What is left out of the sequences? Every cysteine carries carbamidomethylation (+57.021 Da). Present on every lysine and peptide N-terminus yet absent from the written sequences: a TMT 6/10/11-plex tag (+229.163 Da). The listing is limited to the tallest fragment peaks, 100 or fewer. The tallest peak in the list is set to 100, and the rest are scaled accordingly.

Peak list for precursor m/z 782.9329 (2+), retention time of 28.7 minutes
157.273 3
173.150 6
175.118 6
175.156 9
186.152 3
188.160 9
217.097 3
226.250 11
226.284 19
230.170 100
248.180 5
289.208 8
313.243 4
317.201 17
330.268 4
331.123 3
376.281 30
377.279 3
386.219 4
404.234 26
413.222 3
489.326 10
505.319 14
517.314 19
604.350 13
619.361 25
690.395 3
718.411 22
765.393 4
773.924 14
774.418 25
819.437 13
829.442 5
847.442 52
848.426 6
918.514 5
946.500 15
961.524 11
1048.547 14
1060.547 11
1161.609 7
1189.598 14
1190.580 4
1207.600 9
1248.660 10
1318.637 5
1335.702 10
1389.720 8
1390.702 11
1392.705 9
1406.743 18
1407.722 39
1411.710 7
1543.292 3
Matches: {"SSLSNEVNEK": "99%"}
Bonds covered: 8 of 9
Protein match: Uveal autoantigen with coiled-coil domains and ankyrin repeats (UACA, Q9BZF9)
Location: 637-646
Peak assignments:
230.170,tag ion
289.208,a1
317.201,b1
331.123,internal-SNE
376.281,y1
386.219,b2-H2O
404.234,b2
489.326,a3
505.319,y2
517.314,b3
604.350,b4
619.361,y3
773.924,prec-H2O²⁺
774.418,prec-NH3²⁺
819.437,a6
847.442,b6
918.514,a7
946.500,b7
961.524,y6
1048.547,y7
1060.547,b8
1161.609,y8
1189.598,b9
1248.660,y9

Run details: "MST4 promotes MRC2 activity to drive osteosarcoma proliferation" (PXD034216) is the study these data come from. The sample was obtained from Homo sapiens. Conditions of this sample: strain: SaOS-2; material: osteosarcoma cells; tmt mix: MST4 overexpression and empty vector control, three replicates each. Digested with trypsin. Fragmentation by HCD; spectra measured on Orbitrap Fusion.